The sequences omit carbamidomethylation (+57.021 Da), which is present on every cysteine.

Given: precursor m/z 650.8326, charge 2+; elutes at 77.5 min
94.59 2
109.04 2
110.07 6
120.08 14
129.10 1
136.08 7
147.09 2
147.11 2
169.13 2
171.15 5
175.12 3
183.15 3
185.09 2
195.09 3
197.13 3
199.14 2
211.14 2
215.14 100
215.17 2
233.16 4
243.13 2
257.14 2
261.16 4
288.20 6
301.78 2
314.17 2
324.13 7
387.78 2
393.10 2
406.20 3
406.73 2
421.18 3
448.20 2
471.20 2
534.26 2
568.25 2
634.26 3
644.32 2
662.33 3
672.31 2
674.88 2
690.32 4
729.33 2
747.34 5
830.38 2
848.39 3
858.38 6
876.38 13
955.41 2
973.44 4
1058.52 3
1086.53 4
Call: EIYFHGEPIPV [99%]
Mods: none; Precursor mass error: +0.5 ppm; Intensity explained: 76%; Bonds covered: 7 of 10; From protein: S-arrestin (Sag, P20443); Residues: 213-223; Organism: Mus musculus; Observed mass: 1299.651 Da; Termini: one end was not made by the enzyme
Identified fragments: y2 (215.14) | imm(F) (120.08) | b7 (876.38) | imm(Y) (136.08) | int HGE (324.13) | b7-H2O (858.38) | imm(H) (110.07) | b6 (747.34) | b9 (1086.53) | b5 (690.32) | b8 (973.44) | int PI-CO (183.15) | a7 (848.39) | a5 (662.33) | y2-H2O (197.13) | y9 (1058.52) | int HGEP (421.18) | int HG (195.09) | b3 (406.20) | b2 (243.13) | b6-H2O (729.33) | int YFH (448.20) | b5-H2O (672.31) | int FHGE (471.20) | int PI (211.14)

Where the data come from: Organisms in this study: Bos taurus and Mus musculus. Recorded for this sample: material: retina serial section; section number: 2. Protease used: trypsin. Mass spectrometer Q Exactive HF, fragmentation HCD.